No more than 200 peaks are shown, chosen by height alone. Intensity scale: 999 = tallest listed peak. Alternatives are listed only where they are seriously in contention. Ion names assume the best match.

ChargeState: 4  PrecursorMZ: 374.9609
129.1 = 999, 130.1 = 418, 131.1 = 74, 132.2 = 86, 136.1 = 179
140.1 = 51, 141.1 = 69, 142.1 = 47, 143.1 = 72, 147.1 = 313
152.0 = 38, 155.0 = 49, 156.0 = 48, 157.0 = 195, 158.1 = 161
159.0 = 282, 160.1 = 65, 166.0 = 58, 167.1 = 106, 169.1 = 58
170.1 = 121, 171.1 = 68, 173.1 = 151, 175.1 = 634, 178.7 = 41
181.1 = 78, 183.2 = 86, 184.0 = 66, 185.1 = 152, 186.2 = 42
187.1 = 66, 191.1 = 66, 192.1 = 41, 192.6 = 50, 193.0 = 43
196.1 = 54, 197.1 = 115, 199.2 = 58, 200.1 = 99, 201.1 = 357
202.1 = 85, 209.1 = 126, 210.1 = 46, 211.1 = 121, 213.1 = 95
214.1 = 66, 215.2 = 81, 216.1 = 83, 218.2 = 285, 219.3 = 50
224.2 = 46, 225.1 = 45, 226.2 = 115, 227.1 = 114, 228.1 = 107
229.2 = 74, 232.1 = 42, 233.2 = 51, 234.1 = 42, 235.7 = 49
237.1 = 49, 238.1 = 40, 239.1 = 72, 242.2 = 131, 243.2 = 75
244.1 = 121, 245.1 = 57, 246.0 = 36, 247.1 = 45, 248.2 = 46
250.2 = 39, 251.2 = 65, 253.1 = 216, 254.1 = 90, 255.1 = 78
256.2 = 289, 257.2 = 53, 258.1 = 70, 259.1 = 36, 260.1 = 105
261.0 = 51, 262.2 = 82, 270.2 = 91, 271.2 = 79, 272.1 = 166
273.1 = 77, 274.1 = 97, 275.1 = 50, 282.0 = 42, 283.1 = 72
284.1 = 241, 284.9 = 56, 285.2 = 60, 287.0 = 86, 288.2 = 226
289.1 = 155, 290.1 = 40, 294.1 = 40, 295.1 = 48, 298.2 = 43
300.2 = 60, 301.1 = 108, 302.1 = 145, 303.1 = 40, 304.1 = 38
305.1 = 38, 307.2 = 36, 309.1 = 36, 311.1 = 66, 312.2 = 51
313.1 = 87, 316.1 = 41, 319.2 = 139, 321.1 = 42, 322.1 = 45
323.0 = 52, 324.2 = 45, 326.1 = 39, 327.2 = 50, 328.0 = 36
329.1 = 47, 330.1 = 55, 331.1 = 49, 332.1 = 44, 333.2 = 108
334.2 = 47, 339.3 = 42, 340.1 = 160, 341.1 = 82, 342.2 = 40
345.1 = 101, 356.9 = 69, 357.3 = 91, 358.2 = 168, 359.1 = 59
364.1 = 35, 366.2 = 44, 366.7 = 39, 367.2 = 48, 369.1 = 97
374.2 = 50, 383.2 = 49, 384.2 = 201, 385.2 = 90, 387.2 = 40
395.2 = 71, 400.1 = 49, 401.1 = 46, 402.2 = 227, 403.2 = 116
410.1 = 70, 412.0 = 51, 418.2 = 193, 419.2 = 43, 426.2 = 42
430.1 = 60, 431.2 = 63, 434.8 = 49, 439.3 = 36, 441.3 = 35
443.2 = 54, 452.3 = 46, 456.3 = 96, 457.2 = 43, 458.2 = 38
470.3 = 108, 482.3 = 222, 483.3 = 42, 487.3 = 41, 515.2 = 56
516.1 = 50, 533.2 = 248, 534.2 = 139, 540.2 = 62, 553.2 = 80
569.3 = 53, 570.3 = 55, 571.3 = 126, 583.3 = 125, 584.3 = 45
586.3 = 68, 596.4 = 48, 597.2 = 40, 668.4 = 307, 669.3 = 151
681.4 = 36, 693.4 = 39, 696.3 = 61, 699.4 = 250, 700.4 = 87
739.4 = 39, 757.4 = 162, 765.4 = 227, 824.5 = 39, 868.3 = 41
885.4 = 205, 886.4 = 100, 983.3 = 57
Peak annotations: 129.1 is y1-H2O | 201.1 is y2-NH3 | 147.1 is y1 | 218.2 is y2 | 159.0 is immonium W | 699.4 is y6 | 284.1 is b3-NH3 | 402.2 is b4 | 885.4 is y7 | 384.2 is b4-H2O | 244.1 is b2 | 333.2 is y3 | 301.1 is b3 | 886.4 is y7+i | 200.1 is y2-H2O | 456.3 is b8²⁺ | 700.4 is y6+i | 216.1 is a2 | 586.3 is y5 | 515.2 is b5
Putative peptide: KN[+0.9840]GTLPWLRPDAK [95%]
Formula: C68H109N19O19; Error: -0.1 ppm; Matched intensity: 23%; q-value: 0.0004; Source protein: S-adenosylmethionine synthase (metK, P0A819); Protein positions: 154-166; Protein's organism: Escherichia coli; Residues the ladder does not order: K1-N2, R9-P10

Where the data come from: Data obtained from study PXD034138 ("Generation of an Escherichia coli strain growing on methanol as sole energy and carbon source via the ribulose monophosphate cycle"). The analysed material came from Escherichia coli. Sample details: material: cells. Digestion protease: trypsin. Recorded on Orbitrap Fusion Lumos. Low-resolution MS/MS; allow 0.5 m/z on fragment masses.